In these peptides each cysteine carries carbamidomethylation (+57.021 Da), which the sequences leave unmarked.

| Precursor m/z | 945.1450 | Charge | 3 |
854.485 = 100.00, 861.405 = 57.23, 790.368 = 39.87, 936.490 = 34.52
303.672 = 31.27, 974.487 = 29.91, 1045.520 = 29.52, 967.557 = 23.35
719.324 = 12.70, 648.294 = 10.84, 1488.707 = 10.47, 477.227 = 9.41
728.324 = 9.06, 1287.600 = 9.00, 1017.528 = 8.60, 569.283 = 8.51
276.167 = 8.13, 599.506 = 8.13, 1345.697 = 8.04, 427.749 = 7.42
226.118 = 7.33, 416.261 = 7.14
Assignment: YRPGDITTIAASVSNGGGAALAAAEQDTR
Certainty: fairly confident
Error: +4.6 ppm | Intensity explained: 46% | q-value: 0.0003 | From protein: D-(-)-3-hydroxybutyrate oligomer hydrolase (WJ35_07820, A0A119UVU7)
Peak identities:
276.167  y2
648.294  y5
719.324  y6
790.368  y7
861.405  y8
974.487  y9
1017.528  b9
1045.520  y10
1345.697  b13
1488.707  y16

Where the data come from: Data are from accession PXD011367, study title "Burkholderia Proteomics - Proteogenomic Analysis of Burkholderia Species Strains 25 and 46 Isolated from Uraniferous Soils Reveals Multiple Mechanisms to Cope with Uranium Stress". organism=Burkholderia sp. H5.7(2011). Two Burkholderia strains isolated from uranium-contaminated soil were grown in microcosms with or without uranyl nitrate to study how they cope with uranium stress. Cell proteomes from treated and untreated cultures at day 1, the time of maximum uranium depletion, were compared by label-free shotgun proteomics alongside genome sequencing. Protease for the digest: trypsin. Instrument of acquisition: Q Exactive.